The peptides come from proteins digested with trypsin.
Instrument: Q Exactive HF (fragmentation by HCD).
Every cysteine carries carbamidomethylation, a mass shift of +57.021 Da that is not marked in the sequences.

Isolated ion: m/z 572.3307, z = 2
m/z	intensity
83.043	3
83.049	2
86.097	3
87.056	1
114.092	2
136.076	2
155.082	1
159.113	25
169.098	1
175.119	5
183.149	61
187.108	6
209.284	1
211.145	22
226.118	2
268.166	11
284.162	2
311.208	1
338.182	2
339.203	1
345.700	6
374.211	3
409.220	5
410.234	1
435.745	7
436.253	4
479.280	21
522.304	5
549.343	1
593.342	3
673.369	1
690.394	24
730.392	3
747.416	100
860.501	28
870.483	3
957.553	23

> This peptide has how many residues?
Residues: 11.

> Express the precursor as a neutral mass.
Using (m/z − 1.00728) × 2, the mass is 1142.647 Da.

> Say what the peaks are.
175.119 = y1, 338.182 = y2, 409.220 = y3, 522.304 = y4, 593.342 = y5, 690.394 = y6, 345.700 = y6++, 747.416 = y7, 374.211 = y7++, 860.501 = y8, 957.553 = y9, 479.280 = y9++, 187.108 = b2, 284.162 = b3, 673.369 = y6-NH3, 730.392 = y7-NH3, 169.098 = b2-H2O, 436.253 = b5-H2O, 159.113 = a2, 155.082 = internal GP, 183.149 = internal PL-CO, 211.145 = internal PL, 226.118 = internal GPA, 268.166 = internal PLG, 339.203 = internal LGPA, 549.343 = internal PLGPAL, 86.097 = immonium L/I, 136.076 = immonium Y

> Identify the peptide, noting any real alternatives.
  SVPLGPALAYR 0.99

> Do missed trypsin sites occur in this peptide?
There are none.

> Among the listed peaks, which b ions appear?
b2 and b3.

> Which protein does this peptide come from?
Alpha-2-HS-glycoprotein (AHSG, A0A384D8Z2, Ursus maritimus), residues 18 to 28.